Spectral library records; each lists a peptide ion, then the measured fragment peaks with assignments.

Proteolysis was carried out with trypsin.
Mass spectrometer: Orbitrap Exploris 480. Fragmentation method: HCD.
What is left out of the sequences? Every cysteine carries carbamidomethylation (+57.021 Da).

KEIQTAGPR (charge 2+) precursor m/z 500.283
101.071 9 imm Q
101.107 10 a(1)
102.055 6 imm E
110.071 5
129.102 100
136.076 23
145.097 19 int(TA-CO)
155.082 3 int(GP)
157.134 3
173.092 12 int(TA)
175.119 13 y(1)
185.129 6
185.164 3
186.123 6
195.112 5
197.129 6
197.164 4
212.139 4
213.123 7
215.139 4
237.123 4
240.134 29 b(2)-H2O
241.116 11 b(2)-NH3
242.149 4 int(IQ)
246.156 4
255.145 7 y(2)-NH3
258.144 8 b(2)
272.171 4 y(2)
276.167 5
312.166 10 y(3)-NH3
329.192 10 y(3)
353.221 5 b(3)-H2O
371.231 9 b(3)
386.730 6
389.250 4
400.230 12 y(4)
448.710 4
449.214 4
450.243 10
457.253 6
482.268 6
483.263 7 y(5)-H2O
484.250 4 y(5)-NH3
491.278 9 prec-H2O^2
491.770 40 prec-NH3^2
496.299 4
552.314 9
611.324 3 y(6)-H2O
612.312 6 y(6)-NH3
629.336 53 y(6)
635.351 5
699.349 8
742.420 100 y(7)
759.398 5
764.394 10
786.373 4
788.443 8
802.426 5
828.391 14
853.452 7 y(8)-H2O
854.444 5 y(8)-NH3
871.462 95 y(8)
881.445 6
899.441 4
Posterior probability: 99%